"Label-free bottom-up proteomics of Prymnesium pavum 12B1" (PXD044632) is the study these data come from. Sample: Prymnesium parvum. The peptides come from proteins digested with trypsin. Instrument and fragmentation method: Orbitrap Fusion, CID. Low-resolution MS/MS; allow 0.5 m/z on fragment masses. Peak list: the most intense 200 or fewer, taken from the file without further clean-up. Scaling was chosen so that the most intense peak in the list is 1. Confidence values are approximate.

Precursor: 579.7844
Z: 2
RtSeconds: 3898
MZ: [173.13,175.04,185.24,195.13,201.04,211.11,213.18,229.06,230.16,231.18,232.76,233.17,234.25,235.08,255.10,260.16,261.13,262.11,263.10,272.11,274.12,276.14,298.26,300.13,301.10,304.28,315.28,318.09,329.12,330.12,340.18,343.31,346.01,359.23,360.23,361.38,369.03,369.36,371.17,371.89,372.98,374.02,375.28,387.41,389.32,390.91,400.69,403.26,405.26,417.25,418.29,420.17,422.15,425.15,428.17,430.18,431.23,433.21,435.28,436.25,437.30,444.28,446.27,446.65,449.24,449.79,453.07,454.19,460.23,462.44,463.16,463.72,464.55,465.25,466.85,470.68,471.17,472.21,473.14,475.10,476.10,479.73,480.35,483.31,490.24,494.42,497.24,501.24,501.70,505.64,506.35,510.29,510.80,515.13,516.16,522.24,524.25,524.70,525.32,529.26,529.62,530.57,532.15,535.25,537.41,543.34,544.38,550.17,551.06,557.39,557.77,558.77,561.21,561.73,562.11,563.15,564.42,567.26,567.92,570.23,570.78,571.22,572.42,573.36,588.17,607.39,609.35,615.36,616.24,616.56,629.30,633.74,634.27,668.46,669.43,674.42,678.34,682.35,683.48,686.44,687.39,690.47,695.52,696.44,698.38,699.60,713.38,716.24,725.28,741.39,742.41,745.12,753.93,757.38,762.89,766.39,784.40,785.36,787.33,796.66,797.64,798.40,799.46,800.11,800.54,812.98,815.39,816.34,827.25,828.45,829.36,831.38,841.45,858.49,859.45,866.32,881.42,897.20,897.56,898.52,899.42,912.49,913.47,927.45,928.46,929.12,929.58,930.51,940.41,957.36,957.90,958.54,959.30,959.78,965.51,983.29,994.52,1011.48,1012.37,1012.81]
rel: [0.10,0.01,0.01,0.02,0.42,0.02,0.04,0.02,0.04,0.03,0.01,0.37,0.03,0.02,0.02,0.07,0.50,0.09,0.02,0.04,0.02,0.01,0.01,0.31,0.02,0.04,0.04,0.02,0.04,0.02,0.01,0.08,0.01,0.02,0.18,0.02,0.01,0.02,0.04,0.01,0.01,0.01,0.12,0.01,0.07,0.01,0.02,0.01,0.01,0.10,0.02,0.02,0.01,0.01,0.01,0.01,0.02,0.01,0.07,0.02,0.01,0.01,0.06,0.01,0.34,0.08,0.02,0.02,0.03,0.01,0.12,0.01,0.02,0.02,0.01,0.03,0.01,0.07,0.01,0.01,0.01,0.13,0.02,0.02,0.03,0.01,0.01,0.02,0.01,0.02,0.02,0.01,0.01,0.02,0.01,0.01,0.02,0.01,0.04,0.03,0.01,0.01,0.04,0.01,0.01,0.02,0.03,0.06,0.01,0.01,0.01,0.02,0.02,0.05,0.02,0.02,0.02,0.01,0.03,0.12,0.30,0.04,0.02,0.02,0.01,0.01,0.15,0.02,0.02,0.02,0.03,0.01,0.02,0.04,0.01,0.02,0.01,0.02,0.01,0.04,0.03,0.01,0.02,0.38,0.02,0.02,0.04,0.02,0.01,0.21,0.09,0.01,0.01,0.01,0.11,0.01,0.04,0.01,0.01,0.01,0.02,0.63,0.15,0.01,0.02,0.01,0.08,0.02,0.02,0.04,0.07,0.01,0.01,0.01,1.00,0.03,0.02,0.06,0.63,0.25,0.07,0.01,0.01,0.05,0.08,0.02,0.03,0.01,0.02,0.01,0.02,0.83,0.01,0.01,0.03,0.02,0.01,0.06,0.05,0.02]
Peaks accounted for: 260.16 = y2+ | 375.28 = y3+ | 446.27 = y4+ | 609.35 = y5+ | 696.44 = y6+ | 859.45 = y7+ | 958.54 = y8+ | 479.73 = y8++ | 201.04 = b2+ | 300.13 = b3+ | 463.16 = b4+ | 713.38 = b6+ | 784.40 = b7+ | 899.42 = b8+ | 881.42 = b8-H2O+ | 173.13 = a2+ | 272.11 = a3+ | 435.28 = a4+ | 570.78 = precursor-H2O++ | 785.36 = b7+ 13C
Call: AEVYSYADLK
Posterior probability: 99%
Modifications: none; Formula: C53H79N11O18; Calculated monoisotopic mass: 1157.5605 Da; Mass error: -5.4 ppm; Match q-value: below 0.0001; Organism: Prymnesium parvum; Measured neutral mass: 1157.554 Da; Order not shown by the fragments: A1-E2, L9-K10